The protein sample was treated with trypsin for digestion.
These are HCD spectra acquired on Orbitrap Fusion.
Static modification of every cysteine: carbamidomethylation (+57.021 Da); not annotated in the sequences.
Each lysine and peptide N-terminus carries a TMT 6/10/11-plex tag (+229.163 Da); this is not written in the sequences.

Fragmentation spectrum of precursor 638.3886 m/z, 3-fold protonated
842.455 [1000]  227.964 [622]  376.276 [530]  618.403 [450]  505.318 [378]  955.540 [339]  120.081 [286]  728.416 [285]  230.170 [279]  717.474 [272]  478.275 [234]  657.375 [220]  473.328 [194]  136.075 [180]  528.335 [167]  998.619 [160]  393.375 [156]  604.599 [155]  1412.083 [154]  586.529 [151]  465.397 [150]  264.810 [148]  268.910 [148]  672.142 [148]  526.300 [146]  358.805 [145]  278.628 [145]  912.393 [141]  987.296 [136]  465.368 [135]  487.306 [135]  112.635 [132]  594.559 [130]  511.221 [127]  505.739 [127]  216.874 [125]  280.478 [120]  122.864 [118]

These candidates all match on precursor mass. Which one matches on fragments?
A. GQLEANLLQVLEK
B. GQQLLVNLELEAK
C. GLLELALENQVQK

A, that is, GQLEANLLQVLEK.

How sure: 99%
Fragment ions: intact tag = 230.17; y1 = 376.28; y2-H2O = 487.31; y2 = 505.32; b3 = 528.34; y3 = 618.40; b4 = 657.38; y4 = 717.47; b5 = 728.42; b6 = 842.46; b7 = 955.54